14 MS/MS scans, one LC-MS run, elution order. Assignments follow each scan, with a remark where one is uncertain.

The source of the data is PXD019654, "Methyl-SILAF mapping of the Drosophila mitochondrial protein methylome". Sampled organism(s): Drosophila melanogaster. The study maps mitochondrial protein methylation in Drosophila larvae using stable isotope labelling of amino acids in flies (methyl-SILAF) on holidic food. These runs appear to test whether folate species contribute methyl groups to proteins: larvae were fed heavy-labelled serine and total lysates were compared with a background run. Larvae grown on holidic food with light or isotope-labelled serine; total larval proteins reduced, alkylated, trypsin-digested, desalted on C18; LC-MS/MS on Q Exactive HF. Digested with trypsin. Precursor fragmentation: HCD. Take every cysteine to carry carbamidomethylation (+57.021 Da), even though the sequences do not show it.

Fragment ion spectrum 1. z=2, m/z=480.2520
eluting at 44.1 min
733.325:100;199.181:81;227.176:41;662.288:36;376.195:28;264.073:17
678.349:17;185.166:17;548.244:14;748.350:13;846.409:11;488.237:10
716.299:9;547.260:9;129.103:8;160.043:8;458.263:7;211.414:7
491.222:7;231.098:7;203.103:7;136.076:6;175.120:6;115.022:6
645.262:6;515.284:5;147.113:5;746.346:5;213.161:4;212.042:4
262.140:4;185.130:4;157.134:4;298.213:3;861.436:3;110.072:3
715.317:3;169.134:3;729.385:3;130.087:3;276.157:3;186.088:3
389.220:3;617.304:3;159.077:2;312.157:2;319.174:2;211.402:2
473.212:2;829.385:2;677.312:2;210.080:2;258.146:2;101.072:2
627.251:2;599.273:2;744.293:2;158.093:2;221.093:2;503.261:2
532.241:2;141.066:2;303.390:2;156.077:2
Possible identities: {"LLANGN(deam)GGSR": "99%"}
Theoretical neutral mass: 958.4832 Da
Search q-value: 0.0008
Organism: Drosophila melanogaster
Order not fixed by the main ion series: G8-S9
Interpreted peaks:
mz,ion
157.134,int(LA-CO)
158.093,y1-NH3
175.120,y1
185.130,int(LA)
186.088,int(AN)
199.181,a2
227.176,b2
298.213,b3
319.174,y3
376.195,y4
473.212,y5-H2O
491.222,y5
548.244,y6
645.262,y7-NH3
662.288,y7
715.317,y8-H2O
716.299,y8-NH3
733.325,y8
829.385,y9-NH3
846.409,y9

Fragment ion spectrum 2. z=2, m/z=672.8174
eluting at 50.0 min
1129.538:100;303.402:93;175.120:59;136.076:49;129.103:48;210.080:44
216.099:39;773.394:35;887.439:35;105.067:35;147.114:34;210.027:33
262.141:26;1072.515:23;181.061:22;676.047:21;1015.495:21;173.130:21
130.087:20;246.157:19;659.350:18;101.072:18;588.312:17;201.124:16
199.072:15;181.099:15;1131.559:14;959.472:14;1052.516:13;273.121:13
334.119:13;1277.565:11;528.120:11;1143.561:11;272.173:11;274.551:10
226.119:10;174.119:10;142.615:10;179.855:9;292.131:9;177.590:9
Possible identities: {"SQGGGANNAS(fo)NLAR": "85%", "none of these": "15%"}
Theoretical neutral mass: 1343.6178 Da
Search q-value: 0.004
Organism: Drosophila melanogaster
Order not fixed by the main ion series: S1-Q2, G5-A6, S10-L12
Interpreted peaks:
mz,ion
101.072,Q immonium
175.120,y1
199.072,b2-NH3
216.099,b2
246.157,y2
273.121,b3
588.312,y5
659.350,y6
773.394,y7
887.439,y8
1015.495,y10
1072.515,y11
1129.538,y12

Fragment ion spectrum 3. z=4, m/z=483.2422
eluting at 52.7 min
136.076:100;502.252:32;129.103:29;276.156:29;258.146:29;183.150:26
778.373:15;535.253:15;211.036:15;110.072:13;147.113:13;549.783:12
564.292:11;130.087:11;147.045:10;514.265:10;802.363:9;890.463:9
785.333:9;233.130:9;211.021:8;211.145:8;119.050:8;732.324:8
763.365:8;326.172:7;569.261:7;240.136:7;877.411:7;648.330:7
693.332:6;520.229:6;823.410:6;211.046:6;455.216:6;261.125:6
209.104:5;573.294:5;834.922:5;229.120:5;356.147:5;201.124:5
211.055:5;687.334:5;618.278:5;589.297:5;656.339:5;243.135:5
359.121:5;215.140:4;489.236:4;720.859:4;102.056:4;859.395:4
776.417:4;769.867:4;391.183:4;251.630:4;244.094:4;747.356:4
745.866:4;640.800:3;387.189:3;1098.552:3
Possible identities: {"YPLDENVAHNKKEDEK with an M+1 precursor": "99%"}
Theoretical neutral mass: 1927.9276 Da
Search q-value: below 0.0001
Order not fixed by the main ion series: none
Interpreted peaks:
mz,ion
102.056,E immonium
110.072,H immonium
129.103,y1-H2O
130.087,y1-NH3
136.076,Y immonium
147.113,y1
183.150,int(PL-CO)
201.124,int(LD-CO)
209.104,int(AH)
211.145,int(PL)
229.120,int(LD)
233.130,a2
244.094,int(EN)
258.146,y2-H2O
261.125,b2
276.156,y2
326.172,int(PLD)
359.121,int(DEN)
391.183,y3
455.216,int(PLDE)
489.236,b4
514.265,y8++
520.229,y4
549.783,y9++
569.261,int(PLDEN)
589.297,y15+++
618.278,b5
648.330,y5
656.339,y11++
720.859,y12++
732.324,b6
769.867,y13-NH3++
776.417,y6
778.373,y13++
834.922,y14++
890.463,y7
1098.552,y9

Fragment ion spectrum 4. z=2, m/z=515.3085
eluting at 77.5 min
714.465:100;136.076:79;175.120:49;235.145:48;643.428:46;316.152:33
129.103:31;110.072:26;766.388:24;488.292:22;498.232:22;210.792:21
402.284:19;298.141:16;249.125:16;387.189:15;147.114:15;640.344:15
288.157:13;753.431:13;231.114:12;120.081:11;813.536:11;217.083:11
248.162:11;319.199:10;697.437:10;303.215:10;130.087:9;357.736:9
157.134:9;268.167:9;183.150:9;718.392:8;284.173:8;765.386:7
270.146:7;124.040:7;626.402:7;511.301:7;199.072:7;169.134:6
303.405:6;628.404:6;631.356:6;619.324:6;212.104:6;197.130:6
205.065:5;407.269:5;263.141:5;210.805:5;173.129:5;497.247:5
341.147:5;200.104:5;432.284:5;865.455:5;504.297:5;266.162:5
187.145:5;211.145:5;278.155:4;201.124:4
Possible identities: {"(fo)-STVAQIVKR": "85%", "none of these": "15%"}
Theoretical neutral mass: 1028.5978 Da
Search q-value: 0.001
Organism: Drosophila melanogaster
Order not fixed by the main ion series: S1-T2, Q5-I6
Interpreted peaks:
mz,ion
175.120,y1
199.072,b2-H2O
217.083,b2
288.157,a3
298.141,b3-H2O
303.215,y2
316.152,b3
357.736,y6++
387.189,b4
402.284,y3
407.269,y7++
626.402,y5-NH3
643.428,y5
697.437,y6-NH3
714.465,y6
813.536,y7

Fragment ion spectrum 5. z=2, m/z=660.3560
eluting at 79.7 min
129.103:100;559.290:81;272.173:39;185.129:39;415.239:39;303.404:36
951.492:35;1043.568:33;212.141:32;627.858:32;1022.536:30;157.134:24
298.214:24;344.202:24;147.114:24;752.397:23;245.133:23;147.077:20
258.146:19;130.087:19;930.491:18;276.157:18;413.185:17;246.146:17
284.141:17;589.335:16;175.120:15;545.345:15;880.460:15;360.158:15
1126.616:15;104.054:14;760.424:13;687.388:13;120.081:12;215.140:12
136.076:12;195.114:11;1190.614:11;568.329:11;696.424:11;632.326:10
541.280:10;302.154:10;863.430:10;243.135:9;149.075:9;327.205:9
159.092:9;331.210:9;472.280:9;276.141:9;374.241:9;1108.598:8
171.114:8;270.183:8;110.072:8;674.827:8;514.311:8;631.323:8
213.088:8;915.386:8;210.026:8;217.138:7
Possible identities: {"KM(ox)LGWKPWEK with an M+1 precursor": "99%"}
Theoretical neutral mass: 1317.6904 Da
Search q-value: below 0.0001
Organism: Drosophila melanogaster
Order not fixed by the main ion series: G4-W5, P7-W8
Interpreted peaks:
mz,ion
104.054,M immonium
129.103,y1-H2O
130.087,y1-NH3
147.114,y1
159.092,W immonium
212.141,b2-CH4SO
258.146,y2-H2O
276.141,b2
276.157,y2
344.202,y5++
413.185,int(PWE)
541.280,y4-H2O
559.290,y4
568.329,b5-CH4SO
627.858,parent-CH4SO++
632.326,b5
687.388,y5
696.424,b6-CH4SO
760.424,b6
930.491,y7
1043.568,b8
1108.598,b9-CH4SO
1126.616,y9-CH4SO
1190.614,y9

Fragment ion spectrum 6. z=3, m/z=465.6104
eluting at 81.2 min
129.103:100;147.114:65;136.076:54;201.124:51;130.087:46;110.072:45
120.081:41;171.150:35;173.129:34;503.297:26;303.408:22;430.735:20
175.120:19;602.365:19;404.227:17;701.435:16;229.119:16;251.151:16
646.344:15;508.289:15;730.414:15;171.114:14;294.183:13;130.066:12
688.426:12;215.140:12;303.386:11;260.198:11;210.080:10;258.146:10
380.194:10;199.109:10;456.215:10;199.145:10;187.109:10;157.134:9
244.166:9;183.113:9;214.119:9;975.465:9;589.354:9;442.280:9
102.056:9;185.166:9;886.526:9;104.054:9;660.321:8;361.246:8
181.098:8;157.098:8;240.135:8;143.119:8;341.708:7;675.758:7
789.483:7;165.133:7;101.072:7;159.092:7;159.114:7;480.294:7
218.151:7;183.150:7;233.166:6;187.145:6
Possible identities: {"KELHPTVLDTLK with an M+1 precursor": "99%"}
Theoretical neutral mass: 1392.7977 Da
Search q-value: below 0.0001
Organism: Drosophila melanogaster
Order not fixed by the main ion series: K1-E2, L3-H4, P5-T6, L8-D9
Interpreted peaks:
mz,ion
102.056,E immonium
110.072,H immonium
129.103,y1-H2O
130.087,y1-NH3
147.114,y1
240.135,b2-H2O
258.146,b2
260.198,y2
361.246,y3
380.194,int(ELH)
480.294,a4
503.297,y9-H2O++
508.289,b4
589.354,y5
688.426,y6
886.526,y8

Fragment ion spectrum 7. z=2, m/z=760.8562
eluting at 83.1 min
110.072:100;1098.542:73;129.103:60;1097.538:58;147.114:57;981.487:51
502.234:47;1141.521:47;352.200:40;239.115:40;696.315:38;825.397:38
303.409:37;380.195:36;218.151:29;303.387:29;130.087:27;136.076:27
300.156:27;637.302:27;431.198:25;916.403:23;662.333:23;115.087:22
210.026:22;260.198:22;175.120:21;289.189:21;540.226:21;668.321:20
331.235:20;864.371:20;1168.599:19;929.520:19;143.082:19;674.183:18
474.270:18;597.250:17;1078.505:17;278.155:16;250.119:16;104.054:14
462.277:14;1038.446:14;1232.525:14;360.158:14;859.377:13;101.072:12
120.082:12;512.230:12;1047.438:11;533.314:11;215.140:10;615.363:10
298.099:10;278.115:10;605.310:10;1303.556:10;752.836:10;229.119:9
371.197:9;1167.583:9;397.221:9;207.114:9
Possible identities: {"(fo)-ITHCGVYGMGQAAK": "55%", "none of these": "45%"}
Interpreted peaks:
mz,ion
101.072,Q immonium
104.054,M immonium
110.072,H immonium
115.087,int(AA-CO)
129.103,y1-H2O
130.087,y1-NH3
136.076,Y immonium
143.082,int(AA)
147.114,y1
215.140,a2
218.151,y2
239.115,int(TH)
289.189,y3
298.099,int(HC)
352.200,a3
380.195,b3
474.270,y5
512.230,a4
540.226,b4
597.250,b5
605.310,y6
662.333,y7
668.321,a6
696.315,b6
825.397,y8
859.377,b7
916.403,b8
981.487,y10
1047.438,b9
1141.521,y11
1232.525,b11
1303.556,b12

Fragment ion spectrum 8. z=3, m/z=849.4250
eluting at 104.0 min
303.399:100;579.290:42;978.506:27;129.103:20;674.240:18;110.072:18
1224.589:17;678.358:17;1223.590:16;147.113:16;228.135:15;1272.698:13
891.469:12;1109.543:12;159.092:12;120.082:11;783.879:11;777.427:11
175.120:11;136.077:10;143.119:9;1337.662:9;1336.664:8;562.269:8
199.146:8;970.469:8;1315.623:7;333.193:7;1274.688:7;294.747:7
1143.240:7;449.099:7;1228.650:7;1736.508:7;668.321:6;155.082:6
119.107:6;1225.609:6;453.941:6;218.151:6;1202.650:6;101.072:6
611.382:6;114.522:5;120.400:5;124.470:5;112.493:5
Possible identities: {"GLSNHFQVSHTINMSNVVPSGYR with an M+2 precursor": "90%"}
Theoretical neutral mass: 2543.2339 Da
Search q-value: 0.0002
Organism: Drosophila melanogaster
Order not fixed by the main ion series: G1-S9, H10-T11, P19-Y22
Interpreted peaks:
mz,ion
101.072,Q immonium
110.072,H immonium
120.082,F immonium
136.077,Y immonium
143.119,a2
175.120,y1
562.269,y5-NH3
579.290,y5
678.358,y6
777.427,y7
783.879,b14++
891.469,y8
970.469,b9
978.506,y9
1109.543,y10
1223.590,y11
1224.589,y11 isotope
1336.664,y12
1337.662,y12 isotope

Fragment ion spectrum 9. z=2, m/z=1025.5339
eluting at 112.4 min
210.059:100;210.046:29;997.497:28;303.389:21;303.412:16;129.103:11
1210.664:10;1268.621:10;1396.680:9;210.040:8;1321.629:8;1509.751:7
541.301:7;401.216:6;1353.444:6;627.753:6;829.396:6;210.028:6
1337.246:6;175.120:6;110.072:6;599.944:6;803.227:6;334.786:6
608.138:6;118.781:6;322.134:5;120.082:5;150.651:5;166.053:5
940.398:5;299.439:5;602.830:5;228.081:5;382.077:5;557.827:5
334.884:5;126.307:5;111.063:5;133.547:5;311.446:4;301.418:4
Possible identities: {"EVLQALQN(deam)GVPALADEPER": "85%", "none of these": "15%"}
Theoretical neutral mass: 2049.0378 Da
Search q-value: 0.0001
Organism: Drosophila melanogaster
Order not fixed by the main ion series: E1-A5, N8-V10, P11-A12, L13-E16, P17-E18
Interpreted peaks:
mz,ion
175.120,y1
401.216,y3
541.301,b5
829.396,y7
997.497,y9
1268.621,y12
1396.680,y13
1509.751,y14

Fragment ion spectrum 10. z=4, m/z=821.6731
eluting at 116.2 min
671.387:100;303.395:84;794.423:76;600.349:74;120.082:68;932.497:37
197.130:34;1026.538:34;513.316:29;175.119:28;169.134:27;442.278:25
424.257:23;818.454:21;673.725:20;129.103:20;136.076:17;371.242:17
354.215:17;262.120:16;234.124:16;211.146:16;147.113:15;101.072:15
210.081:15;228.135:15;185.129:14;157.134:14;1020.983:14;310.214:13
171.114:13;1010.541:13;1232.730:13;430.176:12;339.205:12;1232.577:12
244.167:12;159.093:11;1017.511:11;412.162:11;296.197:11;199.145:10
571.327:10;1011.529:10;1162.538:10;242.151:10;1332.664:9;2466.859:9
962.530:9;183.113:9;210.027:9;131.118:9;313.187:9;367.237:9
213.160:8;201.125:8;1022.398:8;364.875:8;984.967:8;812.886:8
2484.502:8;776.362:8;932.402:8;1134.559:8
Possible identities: {"AIQGQYDQLGGSSQAHNGGVAPVLNFASAAPVR with an M+3 precursor": "80%", "AIQGQYDQLGGSSQAHN(deam)GGVAPVLNFASAAPVR with an M+2 precursor": "10%"}
The 1 Da shift has two readings: isotope or deamidation.
Organism: Drosophila melanogaster
Interpreted peaks under the best match:
mz,ion
101.072,Q immonium
120.082,F immonium
136.076,Y immonium
157.134,a2
169.134,int(PV-CO)
171.114,int(LG)
175.119,y1
185.129,b2
197.130,int(PV)
213.160,int(VL)
228.135,int(LN)
234.124,int(NF-CO)
242.151,int(IQ)
262.120,int(NF)
310.214,int(PVL)
313.187,b3
339.205,int(AAPV)
354.215,y3-NH3
367.237,int(VAPV)
371.242,y3
424.257,int(PVLN)
442.278,y4
513.316,y5
571.327,int(PVLNF)
600.349,y6
671.387,y7
776.362,b7
818.454,y8
932.497,y9
984.967,b20++
1017.511,b9

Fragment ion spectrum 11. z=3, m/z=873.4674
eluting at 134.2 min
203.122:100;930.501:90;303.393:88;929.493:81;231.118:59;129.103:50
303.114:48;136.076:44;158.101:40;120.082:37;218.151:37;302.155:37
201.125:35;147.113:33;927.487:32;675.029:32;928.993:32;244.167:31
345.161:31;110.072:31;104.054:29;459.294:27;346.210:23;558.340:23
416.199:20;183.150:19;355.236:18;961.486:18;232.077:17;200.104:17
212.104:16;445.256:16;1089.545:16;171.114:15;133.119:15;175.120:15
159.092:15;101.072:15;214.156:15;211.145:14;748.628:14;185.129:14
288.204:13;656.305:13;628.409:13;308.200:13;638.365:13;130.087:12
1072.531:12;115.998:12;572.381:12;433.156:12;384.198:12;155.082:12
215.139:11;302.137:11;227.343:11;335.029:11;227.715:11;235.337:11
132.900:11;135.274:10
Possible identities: {"QAAQQETAIYVLNKQADIGDLAQK with an M+2 precursor": "75%", "none of these": "25%"}
Interpreted peaks:
mz,ion
101.072,a1
129.103,y1-H2O
130.087,y1-NH3
136.076,Y immonium
147.113,y1
200.104,b2
346.210,y3
459.294,y4
656.305,b6
930.501,y9

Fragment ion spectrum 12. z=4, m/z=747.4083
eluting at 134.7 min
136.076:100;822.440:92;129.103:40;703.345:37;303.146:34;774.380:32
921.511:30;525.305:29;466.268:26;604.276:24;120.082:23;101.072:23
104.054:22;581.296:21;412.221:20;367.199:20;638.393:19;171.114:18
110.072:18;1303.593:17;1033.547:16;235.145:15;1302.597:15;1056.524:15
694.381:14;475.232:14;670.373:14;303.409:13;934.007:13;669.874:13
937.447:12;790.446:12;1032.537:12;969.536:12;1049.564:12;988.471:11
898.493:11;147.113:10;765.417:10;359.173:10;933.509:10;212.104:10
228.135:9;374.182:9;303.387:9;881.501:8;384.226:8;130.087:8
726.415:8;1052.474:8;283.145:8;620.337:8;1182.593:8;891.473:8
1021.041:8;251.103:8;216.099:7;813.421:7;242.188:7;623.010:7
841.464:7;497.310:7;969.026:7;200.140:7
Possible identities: {"LKKPNWNPFNVLQTNAAQVGALDVGYK with an M+1 precursor": "85%", "LKKPNWNPFNVLQTN(deam)AAQVGALDVGYK": "10%"}
The 1 Da shift has two readings: isotope or deamidation.
Theoretical neutral mass: 2984.5872 Da
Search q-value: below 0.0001
Order not fixed by the main ion series: L1-K2, K3-N7, P8-N10, T14-A16, G25-Y26
Interpreted peaks under the best match:
mz,ion
101.072,Q immonium
120.082,F immonium
129.103,y1-H2O
130.087,y1-NH3
136.076,Y immonium
147.113,y1
200.140,int(QV-CO)
212.104,int(PN)
216.099,int(TN)
228.135,int(QV)
242.188,b2
359.173,int(NPF)
367.199,y3
466.268,y4
581.296,y5
620.337,b10++
669.874,b11++
670.373,b11++ isotope
694.381,y6
726.415,b12++
765.417,y7
790.446,b13++
822.440,y8
881.501,b7
921.511,y9
933.509,b16++
934.007,b16++ isotope
969.026,b17++
969.536,b17++ isotope
1032.537,y10-NH3
1033.547,y10-NH3 isotope
1049.564,y10

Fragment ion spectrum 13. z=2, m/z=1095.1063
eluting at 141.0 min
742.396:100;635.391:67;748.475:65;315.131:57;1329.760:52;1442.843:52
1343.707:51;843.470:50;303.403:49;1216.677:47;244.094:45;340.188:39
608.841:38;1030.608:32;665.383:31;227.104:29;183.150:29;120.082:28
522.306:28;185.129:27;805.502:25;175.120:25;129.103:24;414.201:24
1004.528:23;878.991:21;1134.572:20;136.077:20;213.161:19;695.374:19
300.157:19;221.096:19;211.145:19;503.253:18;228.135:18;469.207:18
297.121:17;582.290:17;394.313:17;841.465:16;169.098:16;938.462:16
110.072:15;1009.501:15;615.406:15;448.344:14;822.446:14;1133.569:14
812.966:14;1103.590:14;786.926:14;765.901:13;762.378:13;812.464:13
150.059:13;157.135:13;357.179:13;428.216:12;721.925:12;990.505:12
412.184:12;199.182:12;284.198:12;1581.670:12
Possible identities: {"ILGTHIIGPGAGELINEAVLAM": "99%"}
Theoretical neutral mass: 2188.1926 Da
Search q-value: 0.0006
Organism: Drosophila melanogaster
Termini: one end was not made by the enzyme
Order not fixed by the main ion series: I1-G3, T4-H5, P9-A11, G12-E13, N16-E17, V19-L20
Interpreted peaks:
mz,ion
110.072,H immonium
150.059,y1
199.182,a2
221.096,y2
284.198,b3
297.121,int(NEA-H2O)
300.157,int(GEL)
315.131,int(NEA)
357.179,int(INE)
412.184,int(PGAGE)
414.201,int(NEAV)
428.216,int(INEA)
522.306,b5
608.841,b13++
635.391,b6
665.383,b14++
721.925,b15++
748.475,b7
805.502,b8
843.470,b17++
878.991,b18++
1030.608,b11
1216.677,b13
1329.760,b14
1442.843,b15

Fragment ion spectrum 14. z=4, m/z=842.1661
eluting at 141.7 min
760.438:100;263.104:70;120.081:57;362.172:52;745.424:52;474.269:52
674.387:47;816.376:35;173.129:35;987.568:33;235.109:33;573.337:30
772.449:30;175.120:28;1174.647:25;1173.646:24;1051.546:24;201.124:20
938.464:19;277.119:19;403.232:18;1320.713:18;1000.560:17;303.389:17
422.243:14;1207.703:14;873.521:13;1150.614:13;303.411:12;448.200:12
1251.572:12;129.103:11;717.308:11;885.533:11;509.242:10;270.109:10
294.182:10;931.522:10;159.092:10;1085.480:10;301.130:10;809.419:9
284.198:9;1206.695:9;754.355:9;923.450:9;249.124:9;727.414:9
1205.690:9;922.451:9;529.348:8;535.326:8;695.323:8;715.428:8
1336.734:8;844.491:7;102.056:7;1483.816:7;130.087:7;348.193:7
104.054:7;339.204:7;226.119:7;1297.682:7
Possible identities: {"DKESQEVPGDFMNTINHLTFESVATVALDR with an M+2 precursor": "85%", "none of these": "15%"}
Theoretical neutral mass: 3362.6089 Da
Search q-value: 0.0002
Organism: Drosophila melanogaster
Order not fixed by the main ion series: D1-E6, P8-D10, F11-E21, L28-D29
Interpreted peaks:
mz,ion
102.056,E immonium
104.054,M immonium
120.081,F immonium
175.120,y1
226.119,b2-H2O
270.109,int(PGD)
284.198,int(VAL)
403.232,y3
474.269,y4
573.337,y5
674.387,y6
717.308,b6
727.414,y7-H2O
745.424,y7
816.376,b7
844.491,y8
931.522,y9
1085.480,b10
1251.572,b22-H2O++